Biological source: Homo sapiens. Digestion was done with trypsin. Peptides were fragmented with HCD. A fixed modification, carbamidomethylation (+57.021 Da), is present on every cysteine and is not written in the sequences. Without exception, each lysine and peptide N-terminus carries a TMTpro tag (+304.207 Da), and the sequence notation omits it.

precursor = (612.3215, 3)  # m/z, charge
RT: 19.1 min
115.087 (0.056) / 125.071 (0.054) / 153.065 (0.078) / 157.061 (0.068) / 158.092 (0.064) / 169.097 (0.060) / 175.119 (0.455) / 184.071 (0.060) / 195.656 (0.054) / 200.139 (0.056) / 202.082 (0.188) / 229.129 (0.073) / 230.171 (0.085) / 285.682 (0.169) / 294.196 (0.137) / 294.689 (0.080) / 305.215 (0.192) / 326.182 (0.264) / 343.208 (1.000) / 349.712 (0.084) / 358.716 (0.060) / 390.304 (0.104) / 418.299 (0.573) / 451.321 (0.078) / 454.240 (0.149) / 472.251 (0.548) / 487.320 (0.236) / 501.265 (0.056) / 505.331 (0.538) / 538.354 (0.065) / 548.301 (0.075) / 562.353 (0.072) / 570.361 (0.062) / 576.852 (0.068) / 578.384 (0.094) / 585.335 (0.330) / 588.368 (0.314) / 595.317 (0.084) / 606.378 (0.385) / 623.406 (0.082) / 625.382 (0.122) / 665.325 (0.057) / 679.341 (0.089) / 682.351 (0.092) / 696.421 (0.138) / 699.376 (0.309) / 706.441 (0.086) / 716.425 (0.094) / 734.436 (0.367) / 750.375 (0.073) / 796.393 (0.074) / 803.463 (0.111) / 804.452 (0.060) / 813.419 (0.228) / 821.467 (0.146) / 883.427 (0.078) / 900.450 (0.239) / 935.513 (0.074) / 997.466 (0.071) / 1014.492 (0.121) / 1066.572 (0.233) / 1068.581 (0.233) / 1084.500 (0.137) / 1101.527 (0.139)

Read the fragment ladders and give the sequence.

The 3+ precursor at m/z 612.3215 corresponds to a neutral mass of 1833.943 Da.

y series, read from the C-terminus, starting from water plus a proton (19.018):
y1 175.119: +156.101 = R
y3 343.208: +168.089 = a gap consistent with A + P
y4 472.251: +129.043 = E
y5 585.335: +113.084 = L/I
y6 699.376: +114.041 = N
y7 813.419: +114.043 = N
y8 900.450: +87.031 = S
y9 1014.492: +114.042 = N
y10 1101.527: +87.035 = S
What remains between the final y ion and the whole peptide (MH+)? 733.42 = unidentified residues

b series, read from the N-terminus, beginning at a proton (1.007):
b1 418.299: +417.292 = L/I with the terminal +304.21
b2 505.331: +87.032 = S
b3 606.378: +101.047 = T
b4 734.436: +128.058 = Q
b5 821.467: +87.031 = S
b6 935.513: +114.046 = N

Reading, N- to C-terminus: LSTQSNSNNLE[168.089]R (unresolved stretches are given as masses). Mass does not tell L from I, so L stands for either.

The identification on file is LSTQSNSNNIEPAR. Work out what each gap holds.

PA accounts for the 168.089 gap (calc. 168.090).
Its calculated mass is 1833.951 Da, and the precursor gives 1833.943.

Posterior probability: 99%
Ions assigned:
y1-17	158.09
internal PA	169.10
y1	175.12
internal SN-18	184.07
internal SN	202.08
y2-17	229.13
cleaved tag	305.22
y3-17	326.18
y3	343.21
a1	390.30
b1	418.30
y4-18	454.24
y4	472.25
b2-18	487.32
b2	505.33
a3	578.38
y5	585.34
b3-18	588.37
b3	606.38
y6-17	682.35
y6	699.38
a4	706.44
b4-18	716.43
b4	734.44
y7-17	796.39
b5-18	803.46
y7	813.42
b5	821.47
y8-17	883.43
y8	900.45
b6	935.51
y9-17	997.47
y9	1014.49
y10-17	1084.50
y10	1101.53